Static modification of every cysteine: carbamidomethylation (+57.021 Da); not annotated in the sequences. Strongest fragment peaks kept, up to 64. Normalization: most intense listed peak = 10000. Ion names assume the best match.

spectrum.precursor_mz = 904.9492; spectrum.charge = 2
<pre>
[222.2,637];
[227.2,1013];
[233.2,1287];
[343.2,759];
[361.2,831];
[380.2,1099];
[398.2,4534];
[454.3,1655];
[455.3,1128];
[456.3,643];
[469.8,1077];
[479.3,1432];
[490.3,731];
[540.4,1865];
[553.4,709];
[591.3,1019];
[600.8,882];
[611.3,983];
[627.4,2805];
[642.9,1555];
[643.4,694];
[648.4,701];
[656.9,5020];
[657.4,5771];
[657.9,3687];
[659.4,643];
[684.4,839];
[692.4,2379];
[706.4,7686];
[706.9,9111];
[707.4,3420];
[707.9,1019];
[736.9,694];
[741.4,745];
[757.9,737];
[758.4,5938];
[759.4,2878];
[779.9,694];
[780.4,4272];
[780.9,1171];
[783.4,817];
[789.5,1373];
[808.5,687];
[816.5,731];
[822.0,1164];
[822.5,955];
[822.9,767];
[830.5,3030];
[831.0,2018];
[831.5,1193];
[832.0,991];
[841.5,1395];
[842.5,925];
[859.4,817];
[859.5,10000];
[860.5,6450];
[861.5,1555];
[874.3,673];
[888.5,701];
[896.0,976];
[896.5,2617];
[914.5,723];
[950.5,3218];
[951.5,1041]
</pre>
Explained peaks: {"y3": 398.2, "y5": 611.3, "y8": 950.5, "b5": 627.4, "b6": 758.4, "b7": 859.5, "b11 2+": 656.9, "b12 2+": 706.4, "b13 2+": 779.9, "b14 2+": 830.5, "y3-H2O": 380.2, "y4-H2O": 479.3, "b6-NH3": 741.4, "b7-H2O": 841.5, "parent-H2O 2+": 896.0, "b6 iso1": 759.4, "b7 iso1": 860.5, "y8 iso1": 951.5}
Sequence: RVEEIMTPIENVFTM (very high)
Molecular formula: C79H129N19O25S2 | Precursor mass error: -0.6 ppm | Bond coverage: 8 of 14 | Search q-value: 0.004 | Protein match: Protein MAM3 (MAM3, Q12296) | Organism: Saccharomyces cerevisiae | Neutral mass: 1807.884 Da | Cleavage: one end was not made by the enzyme | Order not fixed by the main ion series: R1-I5, P8-E10

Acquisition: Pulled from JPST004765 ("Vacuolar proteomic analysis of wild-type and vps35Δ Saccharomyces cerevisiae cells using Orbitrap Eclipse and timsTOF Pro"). Sample from Saccharomyces cerevisiae. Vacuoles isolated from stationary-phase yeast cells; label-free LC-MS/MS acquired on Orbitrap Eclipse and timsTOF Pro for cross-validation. Sample conditions: strain: BY4741; material: isolated vacuoles; genotype: vps35 deletion; time: stationary phase. Enzyme used for proteolysis: trypsin. Fragments were measured at unit resolution, so match them within 0.5 m/z.